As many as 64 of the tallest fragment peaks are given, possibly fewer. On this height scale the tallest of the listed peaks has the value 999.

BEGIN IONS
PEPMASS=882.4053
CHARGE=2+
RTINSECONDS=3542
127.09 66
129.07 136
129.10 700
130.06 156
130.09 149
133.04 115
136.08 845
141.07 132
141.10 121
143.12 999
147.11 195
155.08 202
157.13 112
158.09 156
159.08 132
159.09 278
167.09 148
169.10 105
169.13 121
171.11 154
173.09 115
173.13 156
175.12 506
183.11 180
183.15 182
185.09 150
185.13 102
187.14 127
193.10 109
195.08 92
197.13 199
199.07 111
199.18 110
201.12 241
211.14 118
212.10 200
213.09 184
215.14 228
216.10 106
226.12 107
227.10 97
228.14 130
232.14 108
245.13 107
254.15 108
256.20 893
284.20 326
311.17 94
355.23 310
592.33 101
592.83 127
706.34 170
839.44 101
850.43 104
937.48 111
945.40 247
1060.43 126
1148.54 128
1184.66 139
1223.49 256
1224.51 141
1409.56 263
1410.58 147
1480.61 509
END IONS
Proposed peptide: [Carbamidomethyl]-LIAWYDNEYGYSGR (prob. 85%)
Elemental formula: C81H110N20O25
Precursor mass error: +0.5 ppm
Explained intensity: 47%
Bond coverage: 8 of 13
Source protein: Glyceraldehyde-3-phosphate dehydrogenase (GapC1, Q9M7R4)
Organism: Phaeodactylum tricornutum
Precursor neutral mass: 1762.796 Da
Labelled peaks:
175.12: y1
232.14: y2
945.40: y8
1060.43: y9
1223.49: y10
1409.56: y11
1480.61: y12
171.11: b1
284.20: b2
355.23: b3
158.09: y1-NH3
143.12: a1
256.20: a2
157.13: int IA-CO
185.13: int IA
136.08: immonium Y
159.09: immonium W

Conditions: The sample is from Phaeodactylum tricornutum. Sample conditions: material: cells. Protease used: trypsin. Run on Q Exactive Plus.